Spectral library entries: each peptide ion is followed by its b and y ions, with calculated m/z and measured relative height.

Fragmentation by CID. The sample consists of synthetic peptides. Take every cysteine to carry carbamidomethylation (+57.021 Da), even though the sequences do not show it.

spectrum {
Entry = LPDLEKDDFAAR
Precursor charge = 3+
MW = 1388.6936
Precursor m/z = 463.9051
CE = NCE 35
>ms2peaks
211.144 (rel. 4) "b2"
246.156 (rel. 1) "y2"
317.193 (rel. 6) "y3"
326.171 (rel. 3) "b3"
406.213 (rel. 3) "b7(2+)"
411.709 (rel. 3) "y7(2+)"
476.230 (rel. 3) "y8(2+)"
532.772 (rel. 10) "y9(2+)"
537.261 (rel. 1) "b9(2+)"
568.298 (rel. 3) "b5"
579.289 (rel. 3) "y5"
590.286 (rel. 62) "y10(2+)"
638.812 (rel. 100) "y11(2+)"
694.315 (rel. 3) "y6"
}

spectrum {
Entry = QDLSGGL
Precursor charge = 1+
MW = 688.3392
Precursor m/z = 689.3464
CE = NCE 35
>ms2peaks
244.093 (rel. 20) "b2"
246.145 (rel. 8) "y3"
333.177 (rel. 45) "y4"
357.177 (rel. 69) "b3"
444.209 (rel. 65) "b4"
446.261 (rel. 65) "y5"
501.230 (rel. 43) "b5"
558.252 (rel. 100) "b6"
561.288 (rel. 51) "y6"
}

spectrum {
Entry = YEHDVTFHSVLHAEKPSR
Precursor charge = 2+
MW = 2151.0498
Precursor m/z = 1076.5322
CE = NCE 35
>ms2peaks
359.204 (rel. 11) "y3"
430.172 (rel. 4) "b3"
487.299 (rel. 32) "y4"
545.199 (rel. 18) "b4"
616.341 (rel. 16) "y5"
630.844 (rel. 2) "y11(2+)"
644.267 (rel. 17) "b5"
687.378 (rel. 26) "y6"
704.378 (rel. 1) "y12(2+)"
745.315 (rel. 10) "b6"
754.902 (rel. 3) "y13(2+)"
804.436 (rel. 27) "y14(2+)"
824.437 (rel. 44) "y7"
861.950 (rel. 19) "y15(2+)"
892.384 (rel. 18) "b7"
897.434 (rel. 1) "b15(2+)"
930.479 (rel. 100) "y16(2+)"
937.521 (rel. 43) "y8"
995.000 (rel. 3) "y17(2+)"
1029.443 (rel. 27) "b8"
1036.590 (rel. 26) "y9"
1116.474 (rel. 9) "b9"
1123.622 (rel. 55) "y10"
1215.543 (rel. 15) "b10"
1260.681 (rel. 63) "y11"
1328.627 (rel. 27) "b11"
1407.749 (rel. 35) "y12"
1465.686 (rel. 19) "b12"
1508.797 (rel. 53) "y13"
1536.723 (rel. 10) "b13"
1607.865 (rel. 30) "y14"
1665.766 (rel. 29) "b14"
1722.892 (rel. 8) "y15"
1793.861 (rel. 24) "b15"
}

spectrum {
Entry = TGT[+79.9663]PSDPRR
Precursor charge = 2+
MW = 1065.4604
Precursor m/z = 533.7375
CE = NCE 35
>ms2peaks
175.119 (rel. 7) "y1"
272.154 (rel. 3) "y4(2+)"
315.670 (rel. 2) "y5(2+)"
340.090 (rel. 17) "b3"
364.196 (rel. 89) "y6(2+)"
428.273 (rel. 100) "y3"
446.682 (rel. 2) "b8(2+)"
454.703 (rel. 4) "y7(2+)"
483.214 (rel. 1) "y8(2+)"
524.175 (rel. 20) "b5"
543.300 (rel. 4) "y4"
639.202 (rel. 59) "b6"
727.385 (rel. 24) "y6"
892.356 (rel. 2) "b8"
}

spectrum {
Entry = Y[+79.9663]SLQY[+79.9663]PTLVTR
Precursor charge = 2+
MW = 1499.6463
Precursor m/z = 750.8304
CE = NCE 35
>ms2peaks
276.167 (rel. 10) "y2"
331.069 (rel. 3) "b2"
375.235 (rel. 16) "y3"
444.153 (rel. 4) "b3"
488.319 (rel. 10) "y4"
529.258 (rel. 10) "y8(2+)"
572.212 (rel. 12) "b4"
585.800 (rel. 35) "y9(2+)"
589.367 (rel. 3) "y5"
629.316 (rel. 6) "y10(2+)"
686.420 (rel. 100) "y6"
815.241 (rel. 49) "b5"
912.294 (rel. 2) "b6"
929.449 (rel. 50) "y7"
1013.342 (rel. 2) "b7"
1057.508 (rel. 5) "y8"
1126.426 (rel. 12) "b8"
1170.592 (rel. 2) "y9"
1225.494 (rel. 15) "b9"
1326.542 (rel. 4) "b10"
}

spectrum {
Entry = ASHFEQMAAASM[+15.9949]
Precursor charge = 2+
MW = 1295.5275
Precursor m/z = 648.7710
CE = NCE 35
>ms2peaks
253.085 (rel. 42) "y2"
296.135 (rel. 2) "b3"
324.122 (rel. 29) "y3"
395.159 (rel. 24) "y4"
416.176 (rel. 2) "b7(2+)"
443.204 (rel. 3) "b4"
451.695 (rel. 1) "b8(2+)"
466.197 (rel. 13) "y5"
487.213 (rel. 5) "b9(2+)"
522.732 (rel. 8) "b10(2+)"
566.248 (rel. 9) "b11(2+)"
569.736 (rel. 4) "y10(2+)"
572.246 (rel. 10) "b5"
597.237 (rel. 12) "y6"
613.252 (rel. 5) "y11(2+)"
700.305 (rel. 12) "b6"
725.296 (rel. 7) "y7"
831.345 (rel. 24) "b7"
854.338 (rel. 6) "y8"
902.383 (rel. 58) "b8"
973.420 (rel. 79) "b9"
1001.407 (rel. 2) "y9"
1044.457 (rel. 100) "b10"
1131.489 (rel. 32) "b11"
}

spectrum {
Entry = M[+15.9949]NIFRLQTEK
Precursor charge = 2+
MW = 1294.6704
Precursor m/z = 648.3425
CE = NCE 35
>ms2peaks
262.086 (rel. 20) "b2"
375.170 (rel. 40) "b3"
377.203 (rel. 40) "y3"
618.346 (rel. 40) "y5"
678.339 (rel. 20) "b5"
774.447 (rel. 20) "y6"
791.423 (rel. 40) "b6"
919.482 (rel. 80) "b7"
921.515 (rel. 80) "y7"
1020.530 (rel. 40) "b8"
1149.572 (rel. 100) "b9"
}